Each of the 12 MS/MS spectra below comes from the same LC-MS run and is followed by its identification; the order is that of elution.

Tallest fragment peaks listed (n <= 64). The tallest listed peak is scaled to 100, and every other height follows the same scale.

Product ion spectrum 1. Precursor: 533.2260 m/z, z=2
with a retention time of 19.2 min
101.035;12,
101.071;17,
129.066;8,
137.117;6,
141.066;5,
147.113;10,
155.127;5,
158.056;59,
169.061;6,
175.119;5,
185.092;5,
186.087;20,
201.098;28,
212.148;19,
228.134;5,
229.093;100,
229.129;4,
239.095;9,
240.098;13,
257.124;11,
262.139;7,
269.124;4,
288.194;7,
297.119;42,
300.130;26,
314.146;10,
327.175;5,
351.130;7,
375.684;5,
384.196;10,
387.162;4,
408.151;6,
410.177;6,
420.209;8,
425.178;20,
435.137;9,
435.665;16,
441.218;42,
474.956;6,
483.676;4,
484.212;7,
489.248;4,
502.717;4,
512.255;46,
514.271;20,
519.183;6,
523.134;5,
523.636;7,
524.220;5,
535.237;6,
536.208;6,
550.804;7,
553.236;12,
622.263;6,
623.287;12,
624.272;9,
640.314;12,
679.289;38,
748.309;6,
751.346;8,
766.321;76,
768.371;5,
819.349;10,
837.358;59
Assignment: [Carbamyl]-GGAASGSDSADK
P(correct): 99%
Not ruled out: none found
Formula: C39H64N14O21
Measured neutral mass: 1064.437 Da
Annotated peaks:
y1	147.113
y2	262.139
y4	420.209
y5	535.237
y6	622.263
y7	679.289
y8	766.321
y9	837.358
b1	101.035
b2	158.056
b3	229.093
b4	300.130
b5	387.162
y8-H2O	748.309
y9-H2O	819.349
y9-H2O++	410.177
a3	201.098
prec-H2O++	524.220
GA-CO internal	101.071
GA internal	129.066

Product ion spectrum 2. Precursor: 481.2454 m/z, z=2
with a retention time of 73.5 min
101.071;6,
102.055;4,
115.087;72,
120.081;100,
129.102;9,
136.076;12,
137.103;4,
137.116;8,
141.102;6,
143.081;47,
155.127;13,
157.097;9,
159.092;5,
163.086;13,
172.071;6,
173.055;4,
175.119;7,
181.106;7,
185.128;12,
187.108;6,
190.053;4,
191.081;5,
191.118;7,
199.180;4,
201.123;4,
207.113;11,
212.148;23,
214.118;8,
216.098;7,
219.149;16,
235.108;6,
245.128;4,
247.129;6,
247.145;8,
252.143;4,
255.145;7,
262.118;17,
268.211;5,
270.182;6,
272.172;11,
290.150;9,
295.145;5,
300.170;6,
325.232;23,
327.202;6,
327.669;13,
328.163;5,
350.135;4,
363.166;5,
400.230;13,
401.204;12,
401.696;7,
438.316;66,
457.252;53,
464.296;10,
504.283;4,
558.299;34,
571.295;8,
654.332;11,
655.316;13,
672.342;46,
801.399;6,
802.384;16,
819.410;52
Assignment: [Carbamyl]-VFNTGGAPR
P(correct): 99%
Not ruled out: none found
Formula: C41H64N14O13
Measured neutral mass: 960.476 Da
Annotated peaks:
y1	175.119
y2	272.172
y4	400.230
y5	457.252
y6	558.299
y7	672.342
y8	819.410
b1	143.081
b2	290.150
y2-NH3	255.145
y7-H2O	654.332
y7-NH3	655.316
y7-H2O++	327.669
y7-NH3++	328.163
y8-H2O	801.399
y8-NH3	802.384
y8-H2O++	401.204
y8-NH3++	401.696
a1	115.087
NT internal	216.098
FN internal	262.118
FNT internal	363.166
imm F	120.081

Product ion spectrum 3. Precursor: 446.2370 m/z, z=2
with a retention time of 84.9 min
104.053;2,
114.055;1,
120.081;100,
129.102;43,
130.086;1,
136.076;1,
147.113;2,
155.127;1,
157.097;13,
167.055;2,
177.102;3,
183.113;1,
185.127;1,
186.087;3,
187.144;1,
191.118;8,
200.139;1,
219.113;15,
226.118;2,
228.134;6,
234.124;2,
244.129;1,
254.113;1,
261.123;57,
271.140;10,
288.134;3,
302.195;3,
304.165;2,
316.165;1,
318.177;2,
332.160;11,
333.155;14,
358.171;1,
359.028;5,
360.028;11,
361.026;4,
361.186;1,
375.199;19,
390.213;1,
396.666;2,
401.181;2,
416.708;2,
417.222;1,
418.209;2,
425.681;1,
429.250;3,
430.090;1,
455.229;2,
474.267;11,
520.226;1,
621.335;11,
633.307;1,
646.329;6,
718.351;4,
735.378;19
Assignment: [Carbamyl]-INFVGGNK
P(correct): 99%
Not ruled out: none found
Formula: C39H62N12O12
Measured neutral mass: 890.459 Da
Annotated peaks:
y1	147.113
y3	318.177
y4	375.199
y5	474.267
y6	621.335
y7	735.378
b1	157.097
b2	271.140
b3	418.209
y1-NH3	130.086
y2-NH3	244.129
y4-NH3	358.171
y7-NH3	718.351
b2-NH3	254.113
b3-NH3	401.181
a1	129.102
a3	390.213
FVG internal	304.165
NFV internal	361.186
imm F	120.081

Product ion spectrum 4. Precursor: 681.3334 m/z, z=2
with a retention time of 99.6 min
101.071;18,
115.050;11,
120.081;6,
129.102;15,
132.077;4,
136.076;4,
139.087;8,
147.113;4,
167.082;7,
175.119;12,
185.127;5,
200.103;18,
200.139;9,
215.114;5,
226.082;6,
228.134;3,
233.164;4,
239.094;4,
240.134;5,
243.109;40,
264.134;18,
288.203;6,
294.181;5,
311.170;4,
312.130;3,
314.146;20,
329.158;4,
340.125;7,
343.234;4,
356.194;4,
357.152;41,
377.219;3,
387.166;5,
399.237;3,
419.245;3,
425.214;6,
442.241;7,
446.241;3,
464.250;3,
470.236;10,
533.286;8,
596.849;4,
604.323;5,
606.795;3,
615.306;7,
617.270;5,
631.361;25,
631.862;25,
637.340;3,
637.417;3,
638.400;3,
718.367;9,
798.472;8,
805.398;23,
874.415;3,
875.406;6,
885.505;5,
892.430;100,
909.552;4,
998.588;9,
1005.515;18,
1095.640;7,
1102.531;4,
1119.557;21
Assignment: [Carbamyl]-AQNISSNANMLR
P(correct): 99%
Not ruled out: none found
Formula: C53H92N20O20S
Measured neutral mass: 1360.652 Da
Annotated peaks:
y1	175.119
y2	288.203
y3	419.245
y4	533.286
y5	604.323
y6	718.367
y7	805.398
y8	892.430
y9	1005.515
y10	1119.557
b1	115.050
b2	243.109
b3	357.152
b4	470.236
y8-H2O	874.415
y8-NH3	875.406
y10-NH3	1102.531
y11-H2O++	615.306
b2-NH3	226.082
b3-NH3	340.125
a2	215.114
a3	329.158
a4	442.241
NI-CO internal	200.139
NI internal	228.134
QNI internal	356.194
imm Q	101.071

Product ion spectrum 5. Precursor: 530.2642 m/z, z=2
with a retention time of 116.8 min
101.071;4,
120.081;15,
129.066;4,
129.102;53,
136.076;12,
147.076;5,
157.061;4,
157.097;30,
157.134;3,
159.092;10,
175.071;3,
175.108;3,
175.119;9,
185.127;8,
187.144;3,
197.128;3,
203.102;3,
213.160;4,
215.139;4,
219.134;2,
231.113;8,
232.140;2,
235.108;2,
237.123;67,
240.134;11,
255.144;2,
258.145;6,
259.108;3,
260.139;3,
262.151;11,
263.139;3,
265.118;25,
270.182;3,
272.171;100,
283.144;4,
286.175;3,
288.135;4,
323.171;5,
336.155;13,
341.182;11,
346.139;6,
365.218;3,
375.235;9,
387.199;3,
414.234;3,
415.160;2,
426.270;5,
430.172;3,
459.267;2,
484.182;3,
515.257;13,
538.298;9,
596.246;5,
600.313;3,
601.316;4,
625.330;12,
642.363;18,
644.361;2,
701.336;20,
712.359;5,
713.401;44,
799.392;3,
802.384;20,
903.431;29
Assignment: [Carbamyl]-ITTWQDPR
P(correct): 99%
Not ruled out: none found
Formula: C46H70N14O15
Measured neutral mass: 1058.514 Da
Annotated peaks:
y1	175.119
y2	272.171
y3	387.199
y4	515.257
y5	701.336
y6	802.384
y7	903.431
b1	157.097
b2	258.145
y2-NH3	255.144
b2-H2O	240.134
b3-H2O	341.182
a1	129.102
TT-CO internal	175.108
TT internal	203.102
TW-CO internal	260.139
TW internal	288.135
WQD internal	430.172
imm Q	101.071
imm W	159.092

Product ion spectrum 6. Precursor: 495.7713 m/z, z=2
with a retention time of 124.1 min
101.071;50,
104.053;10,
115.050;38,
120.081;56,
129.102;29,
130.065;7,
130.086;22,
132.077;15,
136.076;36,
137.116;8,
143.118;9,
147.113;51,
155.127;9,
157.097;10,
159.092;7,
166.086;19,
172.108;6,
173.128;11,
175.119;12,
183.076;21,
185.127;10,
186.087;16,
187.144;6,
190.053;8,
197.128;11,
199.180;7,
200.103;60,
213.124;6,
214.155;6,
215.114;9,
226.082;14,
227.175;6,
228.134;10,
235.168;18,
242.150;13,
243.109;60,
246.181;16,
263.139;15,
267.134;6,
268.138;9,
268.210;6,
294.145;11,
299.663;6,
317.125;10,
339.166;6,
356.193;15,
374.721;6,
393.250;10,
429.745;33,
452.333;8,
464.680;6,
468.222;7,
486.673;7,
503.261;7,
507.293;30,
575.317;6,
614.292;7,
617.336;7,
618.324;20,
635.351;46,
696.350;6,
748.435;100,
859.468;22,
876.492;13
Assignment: [Carbamyl]-AQLQNFVK
P(correct): 99%
Not ruled out: none found
Formula: C44H71N13O13
Measured neutral mass: 989.528 Da
Annotated peaks:
y1	147.113
y2	246.181
y3	393.250
y4	507.293
y5	635.351
y6	748.435
y6++	374.721
y7	876.492
b1	115.050
b2	243.109
b3	356.193
y1-H2O	129.102
y1-NH3	130.086
y5-NH3	618.324
y7-NH3	859.468
b2-NH3	226.082
b3-NH3	339.166
a2	215.114
QL-CO internal	214.155
QL internal	242.150
LQNF internal	503.261
imm Q	101.071
imm F	120.081

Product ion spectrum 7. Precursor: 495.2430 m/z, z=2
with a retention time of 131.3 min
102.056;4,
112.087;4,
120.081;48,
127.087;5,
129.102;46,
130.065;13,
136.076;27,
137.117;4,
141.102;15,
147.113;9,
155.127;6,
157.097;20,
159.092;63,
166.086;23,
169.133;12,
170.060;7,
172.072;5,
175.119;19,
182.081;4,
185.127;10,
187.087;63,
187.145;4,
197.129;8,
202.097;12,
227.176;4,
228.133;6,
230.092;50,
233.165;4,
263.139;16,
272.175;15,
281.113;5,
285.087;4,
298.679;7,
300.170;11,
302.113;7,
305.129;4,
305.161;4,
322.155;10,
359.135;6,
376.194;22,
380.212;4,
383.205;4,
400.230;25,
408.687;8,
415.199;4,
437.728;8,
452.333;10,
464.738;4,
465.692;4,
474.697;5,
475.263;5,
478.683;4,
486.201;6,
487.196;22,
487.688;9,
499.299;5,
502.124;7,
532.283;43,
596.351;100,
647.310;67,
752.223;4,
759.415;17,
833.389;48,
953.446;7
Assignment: [Carbamyl]-LWDGVSNR
P(correct): 99%
Not ruled out: none found
Formula: C42H64N14O14
Measured neutral mass: 988.471 Da
Annotated peaks:
y1	175.119
y3	376.194
y4	475.263
y5	532.283
y6	647.310
y7	833.389
b1	157.097
y7-NH3++	408.687
a1	129.102
WDG internal	359.135
imm R-NH3	112.087
imm W	159.092

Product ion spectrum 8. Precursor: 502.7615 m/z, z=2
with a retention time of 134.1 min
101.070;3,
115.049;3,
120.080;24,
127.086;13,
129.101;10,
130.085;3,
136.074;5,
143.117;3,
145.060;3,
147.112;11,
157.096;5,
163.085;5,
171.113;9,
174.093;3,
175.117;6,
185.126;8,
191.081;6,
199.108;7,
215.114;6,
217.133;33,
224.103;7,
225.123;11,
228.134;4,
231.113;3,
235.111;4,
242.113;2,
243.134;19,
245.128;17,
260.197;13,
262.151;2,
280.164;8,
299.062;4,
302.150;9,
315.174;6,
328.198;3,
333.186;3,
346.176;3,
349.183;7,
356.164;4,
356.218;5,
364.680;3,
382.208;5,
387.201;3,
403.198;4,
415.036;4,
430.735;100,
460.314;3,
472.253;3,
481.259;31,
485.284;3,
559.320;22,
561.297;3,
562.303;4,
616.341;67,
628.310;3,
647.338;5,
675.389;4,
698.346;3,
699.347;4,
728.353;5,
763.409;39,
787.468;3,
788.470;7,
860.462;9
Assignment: [Carbamyl]-TPFGPLSSR
P(correct): 99%
Not ruled out: none found
Formula: C44H69N13O14
Measured neutral mass: 1003.508 Da
Annotated peaks:
y1	175.117
y2	262.151
y3	349.183
y5	559.320
y5++	280.164
y6	616.341
y7	763.409
y7++	382.208
y8	860.462
y8++	430.735
b1	145.060
b2	242.113
b2-H2O	224.103
PF-CO internal	217.133
PF internal	245.128
PFG internal	302.150
imm F	120.080

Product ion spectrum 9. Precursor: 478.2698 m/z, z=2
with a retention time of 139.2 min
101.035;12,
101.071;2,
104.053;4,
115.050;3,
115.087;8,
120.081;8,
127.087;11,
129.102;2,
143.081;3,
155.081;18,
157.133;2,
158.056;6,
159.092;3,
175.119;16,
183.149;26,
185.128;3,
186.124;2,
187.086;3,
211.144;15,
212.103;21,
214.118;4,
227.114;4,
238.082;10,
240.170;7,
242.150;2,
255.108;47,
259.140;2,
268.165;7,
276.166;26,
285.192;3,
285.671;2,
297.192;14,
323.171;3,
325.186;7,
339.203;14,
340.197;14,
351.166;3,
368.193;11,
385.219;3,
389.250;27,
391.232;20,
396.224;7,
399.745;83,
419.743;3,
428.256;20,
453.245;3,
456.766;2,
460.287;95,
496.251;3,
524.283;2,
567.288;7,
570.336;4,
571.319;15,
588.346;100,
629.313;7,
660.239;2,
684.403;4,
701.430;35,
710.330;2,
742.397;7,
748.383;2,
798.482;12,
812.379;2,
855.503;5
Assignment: [Carbamyl]-GGPLQALTR
P(correct): 99%
Not ruled out: none found
Formula: C40H70N14O13
Measured neutral mass: 954.525 Da
Annotated peaks:
y1	175.119
y2	276.166
y3	389.250
y4	460.287
y5	588.346
y6	701.430
y7	798.482
y7++	399.745
y8	855.503
y8++	428.256
b1	101.035
b2	158.056
b3	255.108
b4	368.193
b5	496.251
b6	567.288
y2-NH3	259.140
y5-H2O	570.336
y5-NH3	571.319
y5-H2O++	285.671
y6-NH3	684.403
y7-NH3++	391.232
y8-NH3++	419.743
a3	227.114
a4	340.197
GP-CO internal	127.087
GP internal	155.081
AL-CO internal	157.133
PL-CO internal	183.149
AL internal	185.128
PL internal	211.144
LQ internal	242.150
GPL internal	268.165
PLQ internal	339.203
GPLQ internal	396.224
imm Q	101.071

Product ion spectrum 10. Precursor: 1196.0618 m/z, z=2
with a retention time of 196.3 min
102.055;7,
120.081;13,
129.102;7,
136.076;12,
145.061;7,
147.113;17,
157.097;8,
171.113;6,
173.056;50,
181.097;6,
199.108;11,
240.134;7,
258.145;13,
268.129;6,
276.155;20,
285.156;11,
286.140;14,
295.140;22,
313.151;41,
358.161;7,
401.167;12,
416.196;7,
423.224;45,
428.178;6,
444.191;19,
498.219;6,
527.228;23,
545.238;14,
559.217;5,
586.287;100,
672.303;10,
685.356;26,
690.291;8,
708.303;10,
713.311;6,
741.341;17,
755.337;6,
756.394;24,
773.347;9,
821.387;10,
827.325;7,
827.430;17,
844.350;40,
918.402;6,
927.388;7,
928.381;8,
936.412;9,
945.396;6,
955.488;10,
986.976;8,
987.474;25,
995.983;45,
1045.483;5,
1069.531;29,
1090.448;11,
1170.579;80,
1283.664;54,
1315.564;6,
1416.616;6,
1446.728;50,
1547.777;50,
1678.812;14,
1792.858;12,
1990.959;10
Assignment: [Carbamyl]-ELDPTNMTYITNQAAVYFEK
P(correct): 99%
Not ruled out: none found
Formula: C106H159N25O36S
Measured neutral mass: 2390.109 Da
Annotated peaks:
y1	147.113
y2	276.155
y3	423.224
y4	586.287
y5	685.356
y6	756.394
y7	827.430
y8	955.488
y9	1069.531
y10	1170.579
y11	1283.664
y12	1446.728
y13	1547.777
y14	1678.812
y15	1792.858
y17	1990.959
y17++	995.983
b1	173.056
b2	286.140
b3	401.167
b4	498.219
b6	713.311
b7	844.350
b8	945.396
y1-H2O	129.102
y17-H2O++	986.976
y17-NH3++	987.474
b2-H2O	268.129
b7-NH3	827.325
b8-H2O	927.388
b9-H2O	1090.448
a1	145.061
a2	258.145
AV internal	171.113
PT-H2O internal	181.097
PT internal	199.108
PTN-H2O internal	295.140
PTN internal	313.151
DPTN internal	428.178
PTNM internal	444.191
PTNMT internal	545.238
PTNMTY internal	708.303
imm E	102.055
imm F	120.081
imm Y	136.076

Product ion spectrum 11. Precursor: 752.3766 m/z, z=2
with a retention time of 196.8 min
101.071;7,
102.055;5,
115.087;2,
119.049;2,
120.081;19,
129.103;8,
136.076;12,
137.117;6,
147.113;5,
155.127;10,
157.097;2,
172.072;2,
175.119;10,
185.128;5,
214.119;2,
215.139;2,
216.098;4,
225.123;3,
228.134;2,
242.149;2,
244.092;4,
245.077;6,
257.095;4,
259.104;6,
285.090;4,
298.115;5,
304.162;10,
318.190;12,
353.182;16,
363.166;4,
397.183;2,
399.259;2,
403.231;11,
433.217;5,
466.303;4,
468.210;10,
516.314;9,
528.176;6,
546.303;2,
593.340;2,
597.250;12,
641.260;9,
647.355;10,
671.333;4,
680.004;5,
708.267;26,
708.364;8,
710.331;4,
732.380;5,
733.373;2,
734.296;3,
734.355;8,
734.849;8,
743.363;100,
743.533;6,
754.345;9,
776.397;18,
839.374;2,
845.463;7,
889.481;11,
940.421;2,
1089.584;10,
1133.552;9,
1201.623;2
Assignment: QLQDELEMLVER via the M+1 peak
P(correct): 90%
Not ruled out: none found
Formula: C63H107N17O23S
Measured neutral mass: 1502.739 Da (M+1 peak)
Annotated peaks:
y1	175.119
y2	304.162
y3	403.231
y4	516.314
y5	647.355
y6	776.397
y7	889.481
y9	1133.552
b2	242.149
b2-NH3	225.123
b3-NH3	353.182
b4-NH3	468.210
b5-NH3	597.250
b6-NH3	710.331
b7-NH3	839.374
a1	101.071
prec-NH3++	743.363
QD-CO internal	216.098
QD internal	244.092
DE internal	245.077
imm E	102.055

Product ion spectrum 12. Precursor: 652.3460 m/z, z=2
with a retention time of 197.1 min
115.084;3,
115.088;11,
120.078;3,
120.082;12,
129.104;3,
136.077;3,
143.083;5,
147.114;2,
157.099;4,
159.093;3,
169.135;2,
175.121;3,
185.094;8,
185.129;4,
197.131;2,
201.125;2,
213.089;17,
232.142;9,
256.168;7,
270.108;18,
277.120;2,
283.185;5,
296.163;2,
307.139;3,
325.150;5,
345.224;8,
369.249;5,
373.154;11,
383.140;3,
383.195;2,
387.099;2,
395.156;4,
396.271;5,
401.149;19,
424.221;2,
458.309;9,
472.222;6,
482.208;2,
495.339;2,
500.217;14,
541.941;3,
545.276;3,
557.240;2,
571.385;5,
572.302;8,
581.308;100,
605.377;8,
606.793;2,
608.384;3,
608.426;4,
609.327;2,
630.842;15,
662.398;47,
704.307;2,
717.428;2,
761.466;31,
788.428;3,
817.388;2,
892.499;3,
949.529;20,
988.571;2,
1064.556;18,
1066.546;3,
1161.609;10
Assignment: [Carbamyl]-VPDGMVGFIIGR
P(correct): 99%
Not ruled out: none found
Formula: C58H94N16O16S
Measured neutral mass: 1302.677 Da
Annotated peaks:
y1	175.121
y2	232.142
y3	345.224
y4	458.309
y5	605.377
y6	662.398
y7	761.466
y8	892.499
y9	949.529
y10	1064.556
y11	1161.609
y11++	581.308
b1	143.083
y11-H2O++	572.302
a1	115.088
VG-CO internal	129.104
VG internal	157.099
PD-CO internal	185.094
PD internal	213.089
PDG internal	270.108
PDGM internal	401.149
PDGMV internal	500.217
PDGMVG internal	557.240
imm F	120.082

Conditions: The origin of the sample is Homo sapiens. The sample: material: cells; strain: 143B.TK- and its rho0 derivative (mixed); method: SILAC labelling, Q Exactive; silac mix: rho0 cells versus parental 143B.TK- cells. Protease used: trypsin. Fragmentation: HCD.